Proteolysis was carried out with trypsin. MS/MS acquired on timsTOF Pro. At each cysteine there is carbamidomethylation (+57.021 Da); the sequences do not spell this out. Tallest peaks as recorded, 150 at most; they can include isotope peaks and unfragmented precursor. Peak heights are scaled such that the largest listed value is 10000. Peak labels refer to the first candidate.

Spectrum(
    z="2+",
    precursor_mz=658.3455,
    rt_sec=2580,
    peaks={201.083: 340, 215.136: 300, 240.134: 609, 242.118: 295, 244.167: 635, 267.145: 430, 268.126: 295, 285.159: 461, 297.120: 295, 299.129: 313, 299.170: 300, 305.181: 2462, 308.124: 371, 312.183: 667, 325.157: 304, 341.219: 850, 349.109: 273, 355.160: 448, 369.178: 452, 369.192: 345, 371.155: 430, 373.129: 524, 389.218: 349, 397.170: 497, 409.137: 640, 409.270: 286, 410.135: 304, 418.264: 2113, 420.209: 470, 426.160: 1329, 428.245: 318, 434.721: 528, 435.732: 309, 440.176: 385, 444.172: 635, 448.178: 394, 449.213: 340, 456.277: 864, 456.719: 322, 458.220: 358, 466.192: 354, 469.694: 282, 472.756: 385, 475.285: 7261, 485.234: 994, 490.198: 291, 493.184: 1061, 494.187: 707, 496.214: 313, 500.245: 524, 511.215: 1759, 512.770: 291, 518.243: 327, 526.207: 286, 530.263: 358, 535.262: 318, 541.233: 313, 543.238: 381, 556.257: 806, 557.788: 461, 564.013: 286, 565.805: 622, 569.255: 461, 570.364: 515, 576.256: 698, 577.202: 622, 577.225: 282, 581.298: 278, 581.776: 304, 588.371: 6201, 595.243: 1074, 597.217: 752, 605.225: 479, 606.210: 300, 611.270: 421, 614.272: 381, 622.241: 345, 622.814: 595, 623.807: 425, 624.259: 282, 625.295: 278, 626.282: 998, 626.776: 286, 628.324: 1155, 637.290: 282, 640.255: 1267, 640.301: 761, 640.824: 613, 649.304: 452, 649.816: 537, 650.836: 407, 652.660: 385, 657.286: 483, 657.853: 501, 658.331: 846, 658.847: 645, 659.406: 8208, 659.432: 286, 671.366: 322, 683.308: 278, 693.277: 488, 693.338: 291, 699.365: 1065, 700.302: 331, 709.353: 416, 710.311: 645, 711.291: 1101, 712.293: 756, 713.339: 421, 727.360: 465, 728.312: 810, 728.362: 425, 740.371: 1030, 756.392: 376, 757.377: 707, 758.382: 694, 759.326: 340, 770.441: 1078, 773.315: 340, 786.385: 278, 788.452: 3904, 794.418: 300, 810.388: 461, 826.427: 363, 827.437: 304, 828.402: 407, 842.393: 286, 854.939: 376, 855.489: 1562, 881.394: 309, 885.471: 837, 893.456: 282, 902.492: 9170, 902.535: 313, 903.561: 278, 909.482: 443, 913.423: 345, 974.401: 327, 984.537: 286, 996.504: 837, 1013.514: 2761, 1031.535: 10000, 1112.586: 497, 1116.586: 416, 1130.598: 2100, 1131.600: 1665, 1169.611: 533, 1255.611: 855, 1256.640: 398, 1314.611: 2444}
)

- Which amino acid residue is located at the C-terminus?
  Lysine, written K.

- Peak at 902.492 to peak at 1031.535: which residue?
  Delta = 129.043; match: glutamate (E) (residue mass 129.043).

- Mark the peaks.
  y3 +TGK = 305.18, y4 +L = 418.26, y5 +G = 475.29, y6 +L = 588.37, y8 +EA = 788.45, y9 +N = 902.49, y10 +E = 1031.54, y11 +V = 1130.60, y11²⁺ = 565.81, b3 +ANV = 285.16, b7 = 728.31, y6-H2O = 570.36, y8-H2O = 770.44, y9-NH3 = 885.47, y10-H2O = 1013.51, y11-H2O = 1112.59, b3-H2O = 267.15, b3-NH3 = 268.13, b4-NH3 = 397.17, b5-NH3 = 511.22, b6-NH3 = 640.26, b7-H2O = 710.31, b7-NH3 = 711.29, b9-NH3 = 881.39, internal LT = 215.14, internal ENEA = 444.17, b7-NH3+i = 712.29, y11+i = 1131.60

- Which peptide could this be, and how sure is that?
    ANVENEALGLTGK, confident

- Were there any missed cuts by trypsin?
  No, none.

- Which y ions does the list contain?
  y3, y4, y5, y6, y8, y9, y10 and y11.

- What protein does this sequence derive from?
  Vitellogenin domain-containing protein (LOC110529382, A0A8C7PBK7, Oncorhynchus mykiss), residues 3368 to 3380; number of other genes with the same peptide: 1.